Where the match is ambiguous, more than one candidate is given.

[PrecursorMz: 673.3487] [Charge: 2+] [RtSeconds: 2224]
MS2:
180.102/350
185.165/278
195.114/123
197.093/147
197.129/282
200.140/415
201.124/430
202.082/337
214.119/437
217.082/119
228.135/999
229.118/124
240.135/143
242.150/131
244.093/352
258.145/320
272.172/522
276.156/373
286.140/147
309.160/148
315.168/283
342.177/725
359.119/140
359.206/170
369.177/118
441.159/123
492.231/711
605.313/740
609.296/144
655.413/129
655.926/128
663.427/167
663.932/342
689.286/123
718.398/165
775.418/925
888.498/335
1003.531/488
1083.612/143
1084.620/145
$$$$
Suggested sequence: VNEDLGLLSEEK, near certain, 99%
Formula: C57H96N14O23; Theoretical neutral mass: 1344.6773 Da; Precursor error: +4.1 ppm; Matched intensity: 51%; Backbone bonds with an ion: 8 of 11; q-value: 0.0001; Neutral mass: 1344.683 Da; Order not fixed by the main ion series: V1-N2, S9-E10, E11-K12
Fragment ions: 276.156 = y2+; 492.231 = y4+; 605.313 = y5+; 718.398 = y6+; 775.418 = y7+; 888.498 = y8+; 1003.531 = y9+; 214.119 = b2+; 258.145 = y2-H2O+; 197.093 = b2-NH3+; 441.159 = b4-NH3+; 315.168 = a3+; 201.124 = internal LS; 217.082 = internal SE; 229.118 = internal DL; 244.093 = internal NE; 286.140 = internal DLG; 359.119 = internal NED

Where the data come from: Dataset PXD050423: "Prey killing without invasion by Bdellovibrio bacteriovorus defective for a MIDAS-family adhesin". Experimental condition: organism: Escherichia coli prey with Bdellovibrio bacteriovorus predator; strain: B. bacteriovorus HD100 Δbd0875 on E. coli S17-1; material: empty bdelloplasts enriched by Percoll gradient; genotype: predator deletion of bd0875 (MIDAS adhesin). Protease for the digest: trypsin. Fragmentation was carried out by HCD, with Q Exactive as the instrument.